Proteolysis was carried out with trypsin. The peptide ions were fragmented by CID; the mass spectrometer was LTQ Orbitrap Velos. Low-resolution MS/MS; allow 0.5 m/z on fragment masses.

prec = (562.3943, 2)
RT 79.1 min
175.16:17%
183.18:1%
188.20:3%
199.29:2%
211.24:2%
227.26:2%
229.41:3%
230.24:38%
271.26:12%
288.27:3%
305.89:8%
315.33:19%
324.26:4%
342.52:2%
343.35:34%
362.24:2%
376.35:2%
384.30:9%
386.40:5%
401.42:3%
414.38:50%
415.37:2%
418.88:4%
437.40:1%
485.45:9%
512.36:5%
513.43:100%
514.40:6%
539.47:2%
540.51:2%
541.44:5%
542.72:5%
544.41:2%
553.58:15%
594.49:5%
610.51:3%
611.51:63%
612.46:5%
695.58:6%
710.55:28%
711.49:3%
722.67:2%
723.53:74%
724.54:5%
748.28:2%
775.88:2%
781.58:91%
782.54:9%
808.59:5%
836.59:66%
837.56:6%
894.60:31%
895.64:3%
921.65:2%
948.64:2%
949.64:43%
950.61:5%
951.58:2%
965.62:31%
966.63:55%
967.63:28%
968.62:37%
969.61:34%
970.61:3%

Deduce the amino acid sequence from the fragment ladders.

Precursor (2+) at m/z 562.3943: neutral mass 1122.774 Da.

y series read C-terminus first; origin at water plus a proton (19.018):
y1 175.16: +156.14 = R
y2 288.27: +113.11 = L/I
y3 401.42: +113.15 = L/I
y? 781.58: +380.16 = residues left unassigned
Interval from the last y ion to the full peptide (MH+): 342.20 = L/I with the terminal +229.16

b ions in order from the N-terminus, measured from a proton (1.007):
b1 343.35: +342.34 = L/I with the terminal +229.16
b3 539.47: +196.12 = possibly P + V
b4 610.51: +71.04 = A
b5 723.53: +113.02 = L/I
b6 836.59: +113.06 = L/I
b7 949.64: +113.05 = L/I
From the last b ion up to MH+ less water: 156.13 = R

Combined: (+229.16)-L[196.12 Da]ALLLR. These steps give only the mass of each gap. Read L as L or I.

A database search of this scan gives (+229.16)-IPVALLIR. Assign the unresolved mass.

The gap of 196.12 is PV, calculated 196.121.
Peptide mass: 1122.769 Da (calculated).

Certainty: very high, 99%
Peak annotations: y7 = 781.58, b5 = 723.53, b6 = 836.59, b7 = 949.64, b1 = 343.35, a1 = 315.33, y1 = 175.16, precursor-H2O 2+ = 553.58, y2-NH3 = 271.26, y7 isotope = 782.54, y3-NH3 = 384.30, b6 isotope = 837.56, a5 = 695.58, b5 isotope = 724.54, a6 = 808.59, b7 isotope = 950.61, b4 = 610.51, y2 = 288.27, y3 = 401.42, b3 = 539.47